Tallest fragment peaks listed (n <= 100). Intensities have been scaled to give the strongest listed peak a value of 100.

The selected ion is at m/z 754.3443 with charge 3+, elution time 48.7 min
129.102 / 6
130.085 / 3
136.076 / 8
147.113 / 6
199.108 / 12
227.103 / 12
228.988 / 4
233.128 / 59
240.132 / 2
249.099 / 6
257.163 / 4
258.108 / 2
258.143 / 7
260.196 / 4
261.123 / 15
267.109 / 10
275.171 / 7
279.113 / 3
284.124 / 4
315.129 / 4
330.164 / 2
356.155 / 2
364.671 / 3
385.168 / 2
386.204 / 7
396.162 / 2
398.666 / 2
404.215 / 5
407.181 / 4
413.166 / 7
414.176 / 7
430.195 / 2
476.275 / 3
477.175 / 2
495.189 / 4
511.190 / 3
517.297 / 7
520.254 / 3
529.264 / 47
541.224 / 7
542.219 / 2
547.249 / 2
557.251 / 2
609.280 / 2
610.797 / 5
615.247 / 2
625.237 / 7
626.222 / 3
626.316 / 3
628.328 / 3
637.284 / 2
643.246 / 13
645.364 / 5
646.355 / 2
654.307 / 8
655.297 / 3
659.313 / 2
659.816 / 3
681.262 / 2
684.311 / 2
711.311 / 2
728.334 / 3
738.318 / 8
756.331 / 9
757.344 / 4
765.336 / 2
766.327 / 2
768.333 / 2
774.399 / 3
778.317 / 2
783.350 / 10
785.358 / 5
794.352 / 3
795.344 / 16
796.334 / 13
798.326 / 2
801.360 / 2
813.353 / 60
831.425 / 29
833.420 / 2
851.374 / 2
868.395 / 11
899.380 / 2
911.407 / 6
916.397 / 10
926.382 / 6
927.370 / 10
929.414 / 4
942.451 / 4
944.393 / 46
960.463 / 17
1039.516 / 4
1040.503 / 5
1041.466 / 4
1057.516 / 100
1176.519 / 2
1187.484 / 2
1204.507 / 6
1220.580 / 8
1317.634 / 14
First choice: EHFDNLGMPYPEGEQLEQK
Chance of being right: 0.99
Lower-ranked matches: none in contention
PTMs: none
Precursor mass error: +0.2 ppm
Intensity explained: 85%
Backbone bonds with an ion: 16 of 18
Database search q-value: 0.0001
Precursor neutral mass: 2260.011 Da
Fragment annotation: 129.102: y1-H2O, 130.085: y1-NH3, 136.076: Y immonium, 147.113: y1, 199.108: PE-CO internal, 227.103: PE internal, 233.128: PY-CO internal, 249.099: b2-H2O, 257.163: y2-H2O, 258.108: EQ internal, 258.143: y2-NH3, 261.123: PY internal, 267.109: b2, 275.171: y2, 284.124: PEG internal, 315.129: GEQ internal, 386.204: y3-H2O, 396.162: b3-H2O, 398.666: b7-NH3²⁺, 404.215: y3, 407.181: b7²⁺, 413.166: PEGE internal, 414.176: b3, 511.190: b4-H2O, 517.297: y4, 520.254: y9-H2O²⁺, 529.264: y9²⁺, 541.224: PEGEQ internal, 610.797: y10²⁺, 625.237: b5-H2O, 626.222: b5-NH3, 628.328: y5-NH3, 643.246: b5, 645.364: y5, 654.307: PEGEQL internal, 659.313: y11²⁺, 659.816: y11²⁺ 13C, 728.334: a6, 738.318: b6-H2O, 756.331: b6, 774.399: y6, 785.358: a7, 795.344: b7-H2O, 796.334: b7-NH3, 813.353: b7, 831.425: y7, 916.397: a8, 926.382: b8-H2O, 927.370: b8-NH3, 929.414: b16²⁺, 942.451: y8-H2O, 944.393: b8, 960.463: y8, 1039.516: y9-H2O, 1057.516: y9, 1176.519: a10, 1187.484: b10-NH3, 1204.507: b10, 1220.580: y10, 1317.634: y11

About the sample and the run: Sample conditions: organism: Metallosphaera javensis; material: whole cells; treatment: none (host monoculture). Proteolytic enzyme: trypsin. The spectra come from Orbitrap Exploris 480, and fragmentation was by HCD.